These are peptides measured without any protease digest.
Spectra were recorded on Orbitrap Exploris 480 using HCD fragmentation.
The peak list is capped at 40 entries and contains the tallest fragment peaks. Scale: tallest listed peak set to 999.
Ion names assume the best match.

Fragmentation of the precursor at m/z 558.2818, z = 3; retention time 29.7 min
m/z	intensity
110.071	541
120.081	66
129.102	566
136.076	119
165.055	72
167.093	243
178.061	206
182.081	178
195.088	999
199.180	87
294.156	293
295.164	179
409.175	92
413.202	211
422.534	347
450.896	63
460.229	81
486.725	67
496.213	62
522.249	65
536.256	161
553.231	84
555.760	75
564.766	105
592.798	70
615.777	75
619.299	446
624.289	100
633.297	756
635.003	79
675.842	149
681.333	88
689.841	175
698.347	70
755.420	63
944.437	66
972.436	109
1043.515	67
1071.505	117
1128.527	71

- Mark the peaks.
  182.081	y1 +Y
295.164	y2 +I
195.088	b2 +GH
294.156	b3 +V
496.213	b5 +DS
553.231	b6 +G
681.333	b7 +K
1071.505	b11
536.256	b11²⁺
1128.527	b12 +G
564.766	b12²⁺
633.297	b13²⁺ +H
689.841	b14²⁺ +L
555.760	b12-H2O²⁺
624.289	b13-H2O²⁺
167.093	a2
1043.515	a11
110.071	imm(H)
136.076	imm(Y)

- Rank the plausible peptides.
  1. GHVDSGKSTTTGHLIY: 0.99

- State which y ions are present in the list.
  y1 and y2.

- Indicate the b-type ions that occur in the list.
  b2, b3, b5, b6, b7, b11, b12, b13 and b14.

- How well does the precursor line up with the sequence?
  By calculation the m/z is 558.2812, which means an error of +1.1 ppm.

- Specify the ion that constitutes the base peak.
  At m/z 195.088: b2, corresponding to the first 2 residues (GH), charge 1+.